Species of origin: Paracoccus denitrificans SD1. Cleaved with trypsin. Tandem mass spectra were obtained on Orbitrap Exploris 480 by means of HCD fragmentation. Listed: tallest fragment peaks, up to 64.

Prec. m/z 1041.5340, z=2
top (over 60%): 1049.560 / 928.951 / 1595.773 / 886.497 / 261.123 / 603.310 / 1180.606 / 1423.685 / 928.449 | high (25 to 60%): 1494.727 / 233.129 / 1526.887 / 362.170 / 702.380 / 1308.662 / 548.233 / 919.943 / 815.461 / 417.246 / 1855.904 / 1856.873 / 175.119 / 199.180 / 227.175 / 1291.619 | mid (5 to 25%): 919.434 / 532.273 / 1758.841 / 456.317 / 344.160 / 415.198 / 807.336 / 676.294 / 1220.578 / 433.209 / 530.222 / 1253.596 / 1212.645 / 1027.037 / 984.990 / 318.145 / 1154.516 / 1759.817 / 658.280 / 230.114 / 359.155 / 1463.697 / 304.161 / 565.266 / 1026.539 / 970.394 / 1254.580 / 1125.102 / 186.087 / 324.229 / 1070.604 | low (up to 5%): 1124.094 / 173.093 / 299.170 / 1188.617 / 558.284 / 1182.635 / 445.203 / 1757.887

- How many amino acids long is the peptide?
  18 residues long.

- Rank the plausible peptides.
    ILPYTADQMYALVADIER 0.99

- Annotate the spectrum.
  internal TA = 173.09, y1 = 175.12, a2 = 199.18, b2 = 227.18, internal PY-CO = 233.13, internal PY = 261.12, y2 = 304.16, b3 = 324.23, internal PYT-H2O = 344.16, internal PYT = 362.17, y3 = 417.25, internal PYTA = 433.21, y4 = 532.27, internal PYTAD = 548.23, y5 = 603.31, internal PYTADQ = 676.29, y6 = 702.38, y7 = 815.46, y8 = 886.50, y16-H2O++ = 919.43, y16-NH3++ = 919.94, y16++ = 928.45, y16++ M+1 = 928.95, y17++ = 984.99, y9 = 1049.56, y10 = 1180.61, y11 = 1308.66, y12 = 1423.69, y13 = 1494.73, y14 = 1595.77, y15 = 1758.84, y16 = 1855.90

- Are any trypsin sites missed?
  No missed sites.

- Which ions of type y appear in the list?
  y1, y2, y3, y4, y5, y6, y7, y8, y9, y10, y11, y12, y13, y14, y15, y16 and y17.